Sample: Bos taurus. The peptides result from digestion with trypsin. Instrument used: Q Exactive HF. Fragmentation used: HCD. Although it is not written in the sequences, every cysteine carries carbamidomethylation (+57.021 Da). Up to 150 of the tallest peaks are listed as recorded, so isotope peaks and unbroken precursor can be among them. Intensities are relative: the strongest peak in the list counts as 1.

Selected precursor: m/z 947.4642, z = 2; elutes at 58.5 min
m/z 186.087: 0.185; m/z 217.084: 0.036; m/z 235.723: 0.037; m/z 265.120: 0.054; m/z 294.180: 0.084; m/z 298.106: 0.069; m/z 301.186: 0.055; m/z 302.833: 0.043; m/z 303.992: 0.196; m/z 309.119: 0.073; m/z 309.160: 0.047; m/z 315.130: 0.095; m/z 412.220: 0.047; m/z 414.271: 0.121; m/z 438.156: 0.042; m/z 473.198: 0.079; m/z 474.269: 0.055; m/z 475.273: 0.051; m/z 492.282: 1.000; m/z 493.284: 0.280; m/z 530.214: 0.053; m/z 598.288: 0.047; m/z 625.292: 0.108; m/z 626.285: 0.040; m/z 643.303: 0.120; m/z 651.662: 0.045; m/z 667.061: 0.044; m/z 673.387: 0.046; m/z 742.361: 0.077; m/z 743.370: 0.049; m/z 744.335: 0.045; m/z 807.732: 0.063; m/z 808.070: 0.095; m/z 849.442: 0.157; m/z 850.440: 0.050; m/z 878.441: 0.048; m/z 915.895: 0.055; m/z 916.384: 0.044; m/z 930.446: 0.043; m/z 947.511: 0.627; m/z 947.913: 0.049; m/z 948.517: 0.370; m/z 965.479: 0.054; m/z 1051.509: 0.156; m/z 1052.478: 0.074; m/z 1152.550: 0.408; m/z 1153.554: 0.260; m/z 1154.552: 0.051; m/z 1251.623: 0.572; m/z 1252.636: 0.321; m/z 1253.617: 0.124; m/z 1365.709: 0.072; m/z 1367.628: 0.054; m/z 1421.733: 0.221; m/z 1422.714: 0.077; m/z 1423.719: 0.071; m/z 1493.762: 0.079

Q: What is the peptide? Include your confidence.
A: {"GQESAGIVTSDGNSVPTFK": "99%"}

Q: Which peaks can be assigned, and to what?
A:
492.28	y4
1251.62	y12
1152.55	y11
1252.64	y12 iso1
493.28	y4 iso1
1153.55	y11 iso1
1421.73	y14
186.09	b2
849.44	y8
1051.51	y10
643.30	b7
625.29	b7-H2O
315.13	b3
294.18	y2
473.20	b5
742.36	b8
298.11	b3-NH3
474.27	y4-H2O
530.21	b6
1154.55	y11 iso2
850.44	y8 iso1
743.37	b8 iso1
930.45	b10
626.29	b7-NH3

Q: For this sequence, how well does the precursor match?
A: The computed m/z is 947.4631; the error is therefore +1.2 ppm.

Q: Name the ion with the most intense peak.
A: Peak m/z 492.282 -> y4: the last 4 residues (PTFK), charge 1+.

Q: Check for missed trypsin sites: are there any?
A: There are none.